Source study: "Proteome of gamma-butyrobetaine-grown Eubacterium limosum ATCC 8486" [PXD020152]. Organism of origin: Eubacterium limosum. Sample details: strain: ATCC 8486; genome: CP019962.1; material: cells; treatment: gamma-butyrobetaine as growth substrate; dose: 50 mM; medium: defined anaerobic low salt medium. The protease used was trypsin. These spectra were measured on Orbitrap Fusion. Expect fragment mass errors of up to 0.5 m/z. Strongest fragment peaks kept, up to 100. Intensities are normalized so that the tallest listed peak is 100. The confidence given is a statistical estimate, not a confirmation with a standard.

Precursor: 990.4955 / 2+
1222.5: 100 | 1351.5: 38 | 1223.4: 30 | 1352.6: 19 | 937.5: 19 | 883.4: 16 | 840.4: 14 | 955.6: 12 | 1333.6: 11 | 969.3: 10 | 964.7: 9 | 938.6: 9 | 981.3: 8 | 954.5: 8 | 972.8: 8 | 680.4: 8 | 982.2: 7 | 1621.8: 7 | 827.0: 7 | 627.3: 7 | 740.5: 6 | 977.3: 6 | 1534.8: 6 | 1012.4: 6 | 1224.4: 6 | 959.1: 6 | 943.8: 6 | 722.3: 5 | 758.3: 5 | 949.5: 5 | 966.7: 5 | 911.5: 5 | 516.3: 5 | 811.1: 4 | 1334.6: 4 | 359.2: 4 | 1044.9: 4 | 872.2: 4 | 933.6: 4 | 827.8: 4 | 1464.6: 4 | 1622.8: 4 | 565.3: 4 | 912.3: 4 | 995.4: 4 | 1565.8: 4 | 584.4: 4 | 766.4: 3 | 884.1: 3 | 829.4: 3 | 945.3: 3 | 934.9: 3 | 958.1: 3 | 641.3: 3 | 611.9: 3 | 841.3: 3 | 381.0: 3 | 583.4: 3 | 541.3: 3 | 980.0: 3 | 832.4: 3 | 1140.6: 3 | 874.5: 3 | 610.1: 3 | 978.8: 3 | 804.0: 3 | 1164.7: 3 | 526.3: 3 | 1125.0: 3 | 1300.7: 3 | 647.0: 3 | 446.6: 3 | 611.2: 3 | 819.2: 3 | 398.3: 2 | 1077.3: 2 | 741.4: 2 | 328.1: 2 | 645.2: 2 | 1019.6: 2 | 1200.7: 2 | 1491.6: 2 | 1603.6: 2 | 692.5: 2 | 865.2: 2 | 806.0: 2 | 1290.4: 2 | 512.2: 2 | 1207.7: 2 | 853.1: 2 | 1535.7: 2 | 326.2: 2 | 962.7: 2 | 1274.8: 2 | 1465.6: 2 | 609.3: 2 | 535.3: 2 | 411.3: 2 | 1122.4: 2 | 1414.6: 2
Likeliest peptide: VDLSTLEPLTAC[Carbamidomethyl]PHSPDK
Estimated confidence: confident, 99%
Chemical formula: C85H138N22O30S | Precursor error: +4.8 ppm | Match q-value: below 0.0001
What each peak is: y11 1222.5; y12 1351.5; y11+i 1223.4; y12+i 1352.6; y16^2 883.4; y7 840.4; y12-H2O 1333.6; precursor-H2O^2 981.3; y6 680.4; b15 1621.8; b7-H2O 740.5; b14 1534.8; b7 758.3; y8 911.5; b5 516.3; y3 359.2; b15+i 1622.8; y5-H2O 565.3; y14 1565.8; y7+i 841.3; y5 583.4; b11 1140.6; b12 1300.7; b14+i 1535.7